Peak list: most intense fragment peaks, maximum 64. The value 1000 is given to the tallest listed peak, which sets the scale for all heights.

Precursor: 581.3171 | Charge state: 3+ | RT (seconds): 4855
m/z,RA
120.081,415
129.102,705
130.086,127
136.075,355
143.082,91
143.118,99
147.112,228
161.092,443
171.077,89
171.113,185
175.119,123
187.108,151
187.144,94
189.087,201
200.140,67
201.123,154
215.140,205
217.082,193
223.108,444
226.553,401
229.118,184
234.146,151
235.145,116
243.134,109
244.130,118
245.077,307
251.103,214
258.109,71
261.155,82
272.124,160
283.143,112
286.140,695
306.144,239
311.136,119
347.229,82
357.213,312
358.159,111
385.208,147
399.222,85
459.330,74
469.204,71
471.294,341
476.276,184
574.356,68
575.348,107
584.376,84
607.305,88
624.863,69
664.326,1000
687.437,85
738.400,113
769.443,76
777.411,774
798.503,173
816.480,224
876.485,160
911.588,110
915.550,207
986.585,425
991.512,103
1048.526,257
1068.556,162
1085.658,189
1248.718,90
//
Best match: TSSAFYVAVELDKLAK
Certainty: high
Could also be: n/a
Precursor error: -0.2 ppm
Share of listed intensity explained: 38%
Cleavages seen: 10 of 15
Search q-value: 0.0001
Source protein: CBM20 domain-containing protein (Ferpe_1782, H9UE92)
Protein positions: 295-310
Organism: Fervidobacterium pennivorans
Precursor neutral mass: 1740.929 Da
Stretches of unproven order: T1-S2, S3-F5, K13-A15
Assignments: 147.112 is y1 | 459.330 is y4 | 574.356 is y5 | 687.437 is y6 | 816.480 is y7 | 915.550 is y8 | 986.585 is y9 | 1085.658 is y10 | 1248.718 is y11 | 624.863 is y11++ | 189.087 is b2 | 129.102 is y1-H2O | 130.086 is y1-NH3 | 200.140 is y2-H2O | 201.123 is y2-NH3 | 171.077 is b2-H2O | 258.109 is b3-H2O | 161.092 is a2 | 306.144 is int(SAF) | 357.213 is int(LDK) | 358.159 is int(ELD) | 399.222 is int(VAVE) | 469.204 is int(SAFY) | 120.081 is immonium F | 136.075 is immonium Y

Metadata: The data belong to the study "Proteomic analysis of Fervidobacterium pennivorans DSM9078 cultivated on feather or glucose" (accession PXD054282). In terms of species, the sample is from Fervidobacterium pennivorans DSM 9078. Sample details: strain: DSM 9078; genome: CP003260. Proteolytic enzyme: trypsin. The spectra were recorded on Orbitrap Exploris 480.